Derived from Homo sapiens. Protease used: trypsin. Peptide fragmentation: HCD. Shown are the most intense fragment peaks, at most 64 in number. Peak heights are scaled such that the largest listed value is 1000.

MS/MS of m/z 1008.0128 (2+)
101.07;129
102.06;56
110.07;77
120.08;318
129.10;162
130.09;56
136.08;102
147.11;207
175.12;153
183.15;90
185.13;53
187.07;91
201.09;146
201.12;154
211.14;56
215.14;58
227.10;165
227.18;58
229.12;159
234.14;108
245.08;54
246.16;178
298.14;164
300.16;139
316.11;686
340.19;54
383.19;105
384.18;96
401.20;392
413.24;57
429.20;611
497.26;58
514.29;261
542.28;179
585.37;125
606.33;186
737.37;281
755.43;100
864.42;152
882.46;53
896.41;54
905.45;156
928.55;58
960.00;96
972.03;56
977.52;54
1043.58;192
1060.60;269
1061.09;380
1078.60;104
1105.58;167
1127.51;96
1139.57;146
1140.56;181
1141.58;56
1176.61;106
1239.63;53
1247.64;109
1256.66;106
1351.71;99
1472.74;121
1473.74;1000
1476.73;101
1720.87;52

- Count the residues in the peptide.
  19 residues in total.

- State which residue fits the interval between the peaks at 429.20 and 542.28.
  Gap: 113.08 | Match: leucine or isoleucine (L/I) | Residue mass: 113.08

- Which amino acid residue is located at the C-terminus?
  K (lysine).

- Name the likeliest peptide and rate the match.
  AEDLLPEAASLSENLDISK - near certain

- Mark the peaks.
  y14 1473.74; b3 316.11; b4 429.20; a4 401.20; y14(2+) 737.37; a5 514.29; y1 147.11; b5 542.28; y10 1105.58; int PEA 298.14; y1-18 129.10; y8 905.45; b2 201.09; y12 1247.64; y2 234.14; y11 1176.61; immonium E 102.06; y1-17 130.09; int LPE 340.19

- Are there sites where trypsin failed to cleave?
  Zero.